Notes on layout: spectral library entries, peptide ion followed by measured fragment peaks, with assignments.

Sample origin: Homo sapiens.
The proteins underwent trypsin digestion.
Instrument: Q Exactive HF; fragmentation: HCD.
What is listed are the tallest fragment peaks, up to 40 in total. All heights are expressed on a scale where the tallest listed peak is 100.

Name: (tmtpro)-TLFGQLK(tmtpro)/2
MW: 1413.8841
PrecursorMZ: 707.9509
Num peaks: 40
179.170 5
230.170 26
232.177 7
233.181 27
305.215 28 intact tag
362.236 8
378.267 7 a1
388.288 9
406.262 50 b1
418.299 8
451.320 60 y1
489.337 5
491.351 7 a2
501.337 9 b2-H2O
519.347 37 b2
538.353 7
564.405 31 y2
632.430 6
638.422 10 a3
666.416 27 b3
692.466 9 y3
699.443 8 p-NH3++
723.437 15 b4
740.465 7
749.485 38 y4
764.465 6
823.502 9 a5
851.496 37 b5
896.555 24 y5
964.580 21 b6
1009.640 18 y6
1110.687 12
1182.721 7
1185.731 7
1236.740 10
1242.753 8
1253.757 61
1254.758 100
1258.772 18
1259.776 53
ID confidence: 0.99